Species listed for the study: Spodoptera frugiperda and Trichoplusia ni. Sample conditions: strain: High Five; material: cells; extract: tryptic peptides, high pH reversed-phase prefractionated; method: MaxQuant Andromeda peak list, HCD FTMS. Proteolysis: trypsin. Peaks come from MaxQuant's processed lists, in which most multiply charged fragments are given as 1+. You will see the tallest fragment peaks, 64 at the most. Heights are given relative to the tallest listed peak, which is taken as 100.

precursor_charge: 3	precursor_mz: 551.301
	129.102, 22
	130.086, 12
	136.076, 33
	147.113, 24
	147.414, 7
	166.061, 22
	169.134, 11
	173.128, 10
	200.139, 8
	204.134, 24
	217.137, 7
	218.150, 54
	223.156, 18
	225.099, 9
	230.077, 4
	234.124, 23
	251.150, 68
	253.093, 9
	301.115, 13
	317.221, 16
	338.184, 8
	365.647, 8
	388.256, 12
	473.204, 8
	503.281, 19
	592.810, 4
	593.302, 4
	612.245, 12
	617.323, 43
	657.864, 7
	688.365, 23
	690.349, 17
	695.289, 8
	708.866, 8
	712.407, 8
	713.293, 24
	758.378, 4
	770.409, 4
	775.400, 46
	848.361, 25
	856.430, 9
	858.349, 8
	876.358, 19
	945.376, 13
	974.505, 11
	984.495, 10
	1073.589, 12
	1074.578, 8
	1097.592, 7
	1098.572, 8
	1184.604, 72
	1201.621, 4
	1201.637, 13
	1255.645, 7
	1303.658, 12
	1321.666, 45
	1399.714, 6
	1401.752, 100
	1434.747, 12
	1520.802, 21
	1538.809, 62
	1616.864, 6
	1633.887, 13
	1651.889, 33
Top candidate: LHSLQVQRPPYDAK (99%)
Modifications: none
Elemental formula: C74H118N22O21
Share of listed intensity explained: 53%
Bonds covered: 10 of 13
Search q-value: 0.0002
Residues whose order the peaks leave open: Q7-R8, P10-D12
Assignments:
147.11,y1
218.15,y2
593.30,y5
690.35,y6
974.51,y8
1073.59,y9
1201.64,y10
657.86,y11++
1401.75,y12
1538.81,y13
251.15,b2
338.18,b3
1434.75,b12
129.10,y1-H2O
130.09,y1-NH3
200.14,y2-H2O
1184.60,y10-NH3
592.81,y10-NH3++
1520.80,y13-H2O
708.87,b12-H2O++
223.16,a2
1651.89,precursor
225.10,internal-HS
473.20,internal-PPYD
136.08,Imm-Y